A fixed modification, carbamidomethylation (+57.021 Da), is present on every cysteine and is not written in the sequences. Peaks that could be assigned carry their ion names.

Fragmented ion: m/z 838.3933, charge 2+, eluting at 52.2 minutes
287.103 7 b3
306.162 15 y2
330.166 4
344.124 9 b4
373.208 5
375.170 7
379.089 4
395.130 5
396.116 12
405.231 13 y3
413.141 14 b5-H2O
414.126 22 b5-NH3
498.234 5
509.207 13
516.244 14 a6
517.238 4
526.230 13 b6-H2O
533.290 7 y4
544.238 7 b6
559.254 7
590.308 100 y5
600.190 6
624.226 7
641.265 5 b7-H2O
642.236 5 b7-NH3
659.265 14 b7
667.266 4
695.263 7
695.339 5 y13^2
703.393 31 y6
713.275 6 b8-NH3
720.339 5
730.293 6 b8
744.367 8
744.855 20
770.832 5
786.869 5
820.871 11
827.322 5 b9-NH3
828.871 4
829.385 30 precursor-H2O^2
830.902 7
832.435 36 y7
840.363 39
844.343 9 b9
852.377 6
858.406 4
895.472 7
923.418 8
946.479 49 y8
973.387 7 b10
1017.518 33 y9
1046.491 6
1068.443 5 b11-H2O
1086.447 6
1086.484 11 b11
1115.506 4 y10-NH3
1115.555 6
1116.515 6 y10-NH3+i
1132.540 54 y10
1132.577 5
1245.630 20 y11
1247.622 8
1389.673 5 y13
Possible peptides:
* NGDGSIDANEIGQVMR (prob. 99%)
Formula: C66H110N22O27S; Mass error: +5.3 ppm; Share of listed intensity explained: 69%; Cleavages seen: 12 of 15; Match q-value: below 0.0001; Protein: EF-hand domain-containing protein (EDS130_LOCUS18684, A0A813PQV8); Position in protein: 22-37; Order not shown by the fragments: N1-D3, M15-R16

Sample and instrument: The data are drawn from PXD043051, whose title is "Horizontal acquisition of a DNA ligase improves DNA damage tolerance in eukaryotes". Sampled organism(s): Adineta vaga. Conditions of this sample: material: whole animal soluble protein extract. The digest was prepared with trypsin. MS instrument: timsTOF Pro.